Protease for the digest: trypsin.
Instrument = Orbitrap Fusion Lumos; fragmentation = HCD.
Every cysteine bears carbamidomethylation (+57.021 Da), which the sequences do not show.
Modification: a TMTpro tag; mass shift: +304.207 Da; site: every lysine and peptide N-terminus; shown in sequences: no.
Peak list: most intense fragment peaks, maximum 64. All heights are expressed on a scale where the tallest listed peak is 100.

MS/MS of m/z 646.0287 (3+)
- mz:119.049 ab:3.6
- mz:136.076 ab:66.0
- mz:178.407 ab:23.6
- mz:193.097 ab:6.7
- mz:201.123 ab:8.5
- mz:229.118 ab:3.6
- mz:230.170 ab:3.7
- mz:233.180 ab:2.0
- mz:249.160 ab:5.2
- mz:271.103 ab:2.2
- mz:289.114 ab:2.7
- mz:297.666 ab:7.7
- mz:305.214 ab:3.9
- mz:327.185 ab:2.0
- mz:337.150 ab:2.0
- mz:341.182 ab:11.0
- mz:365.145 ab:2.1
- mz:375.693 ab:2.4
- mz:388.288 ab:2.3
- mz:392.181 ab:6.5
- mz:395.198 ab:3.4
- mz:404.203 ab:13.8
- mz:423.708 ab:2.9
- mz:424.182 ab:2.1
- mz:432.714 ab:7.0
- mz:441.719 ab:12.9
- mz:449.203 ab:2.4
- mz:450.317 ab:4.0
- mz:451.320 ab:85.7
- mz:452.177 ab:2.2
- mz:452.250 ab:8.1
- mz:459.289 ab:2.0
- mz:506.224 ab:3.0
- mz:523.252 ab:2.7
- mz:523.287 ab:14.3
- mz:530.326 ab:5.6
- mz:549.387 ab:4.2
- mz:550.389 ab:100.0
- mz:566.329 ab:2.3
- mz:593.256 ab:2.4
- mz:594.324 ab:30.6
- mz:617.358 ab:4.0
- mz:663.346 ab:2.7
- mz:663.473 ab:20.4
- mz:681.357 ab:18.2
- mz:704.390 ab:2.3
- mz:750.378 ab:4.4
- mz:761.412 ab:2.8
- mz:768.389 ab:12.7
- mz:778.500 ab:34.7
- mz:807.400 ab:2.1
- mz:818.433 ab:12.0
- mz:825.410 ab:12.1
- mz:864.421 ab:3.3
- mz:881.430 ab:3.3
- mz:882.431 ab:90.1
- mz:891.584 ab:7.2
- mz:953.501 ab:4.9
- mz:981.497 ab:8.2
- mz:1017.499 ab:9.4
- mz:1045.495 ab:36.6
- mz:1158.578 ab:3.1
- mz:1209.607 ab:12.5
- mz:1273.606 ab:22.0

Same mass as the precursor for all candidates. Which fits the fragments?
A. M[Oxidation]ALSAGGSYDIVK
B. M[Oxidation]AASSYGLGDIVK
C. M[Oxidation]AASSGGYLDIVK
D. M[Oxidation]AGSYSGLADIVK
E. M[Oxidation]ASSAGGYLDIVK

M[Oxidation]AASSGGYLDIVK, choice C. Matched fragment ions of the b and y series: 8 for A, 11 for B, 15 for C, 8 for D and 13 for E.

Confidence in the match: firm
Peaks accounted for:
  550.389 y2
  882.431 b7
  451.320 y1
  136.076 imm. Y
  1045.495 b8
  778.500 y4
  594.324 b3
  1273.606 b10
  663.473 y3
  681.357 b4
  523.287 b2
  768.389 b5
  1209.607 b10-CH4SO
  825.410 b6
  818.433 b7-CH4SO
  1017.499 a8
  201.123 int(LD-CO)
  981.497 b8-CH4SO
  452.250 b1
  891.584 y5
  392.181 int(YLD)
  530.326 b3-CH4SO
  750.378 b5-H2O
  617.358 b4-CH4SO
  305.214 tag ion
  229.118 int(LD)
  864.421 b7-H2O
  1158.578 b9
  761.412 b6-CH4SO
  289.114 int(SSGG)
  663.346 b4-H2O
  449.203 int(GYLD)
  704.390 b5-CH4SO
  566.329 a3
  807.400 b6-H2O
  365.145 int(SGGY)
  459.289 b2-CH4SO